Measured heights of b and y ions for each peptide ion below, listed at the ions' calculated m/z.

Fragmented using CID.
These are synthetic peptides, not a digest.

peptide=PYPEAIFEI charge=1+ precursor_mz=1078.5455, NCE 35
408.213;2.0 (y3)
487.219;10.0 (b4)
558.256;27.0 (b5)
592.334;3.0 (y5)
671.340;46.0 (b6)
721.377;2.0 (y6)
818.429;100.0 (y7)
947.451;55.0 (b8)

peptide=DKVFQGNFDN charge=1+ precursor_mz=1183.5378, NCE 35
490.266;2.0 (b4)
509.199;1.0 (y4)
566.221;3.0 (y5)
618.325;8.0 (b5)
675.346;5.0 (b6)
694.279;8.0 (y6)
789.389;9.0 (b7)
841.348;20.0 (y7)
936.457;20.0 (b8)
940.416;6.0 (y8)
1051.484;100.0 (b9)
1068.511;20.0 (y9)

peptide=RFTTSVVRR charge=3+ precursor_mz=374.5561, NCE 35
175.119;76.5 (y1)
215.648;11.8 (y3++)
265.182;17.7 (y4++)
304.177;5.9 (b2)
308.698;11.8 (y5++)
331.220;23.5 (y2)
359.222;11.8 (y6++)
405.224;17.7 (b3)
409.746;29.4 (y7++)
430.288;29.4 (y3)
474.275;70.6 (b8++)
483.280;100.0 (y8++)
506.272;17.7 (b4)
593.304;35.3 (b5)
692.373;17.7 (b6)
791.441;5.9 (b7)

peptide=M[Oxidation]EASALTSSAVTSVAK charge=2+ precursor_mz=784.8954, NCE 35
277.085;11.0 (b2)
317.218;3.0 (y3)
348.122;19.0 (b3)
404.250;10.0 (y4)
435.154;8.0 (b4)
505.298;23.0 (y5)
506.192;13.0 (b5)
604.366;14.0 (y6)
619.276;24.0 (b6)
646.856;2.0 (y14++)
675.404;20.0 (y7)
711.378;2.0 (y15++)
720.323;18.0 (b7)
762.436;34.0 (y8)
807.355;6.0 (b8)
849.468;61.0 (y9)
894.387;5.0 (b9)
950.515;100.0 (y10)
965.424;5.0 (b10)
1063.599;63.0 (y11)
1064.493;34.0 (b11)
1134.636;29.0 (y12)
1165.541;6.0 (b12)
1221.668;42.0 (y13)
1252.573;1.0 (b13)
1292.706;23.0 (y14)
1351.641;3.0 (b14)
1421.748;2.0 (y15)
1422.678;4.0 (b15)

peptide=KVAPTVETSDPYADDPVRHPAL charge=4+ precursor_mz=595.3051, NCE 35
298.692;2.0 (b6++)
299.208;7.0 (b3)
300.192;5.0 (y3)
363.213;5.0 (b7++)
395.240;10.0 (y7++)
396.261;2.0 (b4)
413.737;7.0 (b8++)
450.898;38.0 (y12+++)
452.754;10.0 (y8++)
457.253;2.0 (b9++)
489.241;3.0 (y13+++)
497.308;11.0 (b5)
510.267;3.0 (y9++)
514.767;27.0 (b10++)
518.251;4.0 (y14+++)
545.786;13.0 (y10++)
551.934;17.0 (y15+++)
563.293;3.0 (b11++)
627.317;2.0 (y11++)
627.971;5.0 (y17+++)
661.653;1.0 (y18+++)
675.844;100.0 (y12++)
680.343;1.0 (b13++)
694.004;3.0 (y19+++)
717.683;2.0 (y20+++)
725.419;6.0 (b7)
726.027;4.0 (b20+++)
733.357;25.0 (y13++)
749.706;4.0 (b21+++)
750.706;5.0 (y21+++)
776.873;24.0 (y14++)
789.473;2.0 (y7)
826.467;18.0 (b8)
827.397;54.0 (y15++)
891.918;17.0 (y16++)
893.431;6.0 (b17++)
1028.526;3.0 (b10)

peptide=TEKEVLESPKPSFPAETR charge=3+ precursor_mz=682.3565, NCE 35
203.108;4.0 (y3++)
231.098;6.0 (b2)
244.621;2.0 (b4++)
276.167;26.0 (y2)
287.153;3.0 (y5++)
294.155;1.0 (b5++)
350.697;1.0 (b6++)
359.193;4.0 (b3)
360.687;2.0 (y6++)
405.209;2.0 (y3)
415.219;2.0 (b7++)
452.730;7.0 (y8++)
458.735;5.0 (b8++)
476.246;3.0 (y4)
488.235;15.0 (b4)
507.261;2.0 (b9++)
516.777;12.0 (y9++)
565.304;13.0 (y10++)
571.309;6.0 (b10++)
573.299;30.0 (y5)
587.304;18.0 (b5)
608.820;59.0 (y11++)
619.835;8.0 (b11++)
663.351;5.0 (b12++)
673.341;89.0 (y12++)
700.388;12.0 (b6)
720.367;9.0 (y6)
729.883;37.0 (y13++)
736.885;4.0 (b13++)
779.417;68.0 (y14++)
785.412;3.0 (b14++)
807.400;9.0 (y7)
820.930;6.0 (b15++)
829.430;25.0 (b7)
843.938;100.0 (y15++)
885.451;31.0 (b16++)
904.452;95.0 (y8)
907.986;93.0 (y16++)
916.462;15.0 (b8)
935.975;5.0 (b17++)
972.507;3.0 (y17++)
1013.515;2.0 (b9)
1032.547;2.0 (y9)
1129.600;2.0 (y10)
1141.610;5.0 (b10)
1216.632;2.0 (y11)
1472.763;3.0 (b13)

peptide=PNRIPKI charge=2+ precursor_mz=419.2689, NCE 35
132.102;2.0 (y1)
212.103;1.0 (b2)
260.197;2.0 (y2)
289.674;4.0 (b5++)
353.722;100.0 (b6++)
357.250;13.0 (y3)
368.204;6.0 (b3)
370.742;35.0 (y6++)
481.288;26.0 (b4)
578.341;3.0 (b5)
626.435;2.0 (y5)
706.436;5.0 (b6)
740.478;3.0 (y6)

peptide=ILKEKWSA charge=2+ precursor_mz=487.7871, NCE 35
177.087;5.0 (y2)
227.175;19.0 (b2)
242.660;3.0 (b4++)
355.270;5.0 (b3)
363.166;7.0 (y3)
374.703;78.0 (y6++)
399.747;8.0 (b6++)
431.245;44.0 (y7++)
443.263;20.0 (b7++)
612.408;8.0 (b5)
620.304;36.0 (y5)
748.399;100.0 (y6)
798.487;7.0 (b6)
861.483;14.0 (y7)

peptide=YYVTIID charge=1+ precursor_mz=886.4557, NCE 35
327.134;10.9 (b2)
360.213;12.7 (y3)
426.202;9.1 (b3)
461.261;9.1 (y4)
527.250;16.4 (b4)
560.329;5.5 (y5)
640.334;100.0 (b5)
753.418;69.1 (b6)